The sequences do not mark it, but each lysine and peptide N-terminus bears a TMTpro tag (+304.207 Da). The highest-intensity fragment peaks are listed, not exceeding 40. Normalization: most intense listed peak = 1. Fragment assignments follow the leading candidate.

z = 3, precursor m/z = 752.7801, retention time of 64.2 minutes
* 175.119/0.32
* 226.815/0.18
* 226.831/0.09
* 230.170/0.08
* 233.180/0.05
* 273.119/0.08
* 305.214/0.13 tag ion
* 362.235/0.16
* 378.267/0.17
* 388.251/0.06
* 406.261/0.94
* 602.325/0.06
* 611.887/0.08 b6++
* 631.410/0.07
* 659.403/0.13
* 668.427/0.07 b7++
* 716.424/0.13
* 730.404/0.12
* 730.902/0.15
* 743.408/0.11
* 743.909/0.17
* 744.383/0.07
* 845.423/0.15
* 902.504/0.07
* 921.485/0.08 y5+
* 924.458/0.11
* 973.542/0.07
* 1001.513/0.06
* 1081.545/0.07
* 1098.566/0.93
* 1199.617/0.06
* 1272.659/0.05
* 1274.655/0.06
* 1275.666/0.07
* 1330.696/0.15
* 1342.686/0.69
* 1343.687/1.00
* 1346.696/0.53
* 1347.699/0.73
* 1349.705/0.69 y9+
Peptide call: VKADSLLPDEEK
Conf.: 90%
Modified residues: only the fixed ones
Molecular formula: C82[13C]21H173N17[15N]6O31
Calculated monoisotopic mass: 2255.3194 Da
Mass error: -0.4 ppm
Explained intensity: 12%
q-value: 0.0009
Protein: Uncharacterized protein (Bd3761, Q6MH04)
Species: Bdellovibrio bacteriovorus
Neutral mass: 2255.318 Da
Order taken from the database: V1-A3, D4-L6, P8-K12
Another precursor seems to contribute: TPGVGWAAGIDR (2+, m/z 752.41): y1+ 175.119, y6+ 602.325, b4+ 659.403, b5+ 716.424, y8+ 845.423, b6+ 902.504, b7+ 973.542, y10+ 1001.513, y11+ 1098.566

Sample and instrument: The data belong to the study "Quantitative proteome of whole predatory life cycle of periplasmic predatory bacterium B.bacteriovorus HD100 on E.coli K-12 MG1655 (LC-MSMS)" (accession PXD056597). Origin (species): Bdellovibrio bacteriovorus HD100. Sample conditions: strain: HD100 and K-12 MG1655; material: cell pellet; genotype: wild type; medium: Ca/HEPES buffer. Cleavage enzyme: trypsin. Note that the instrument was Orbitrap Fusion Lumos.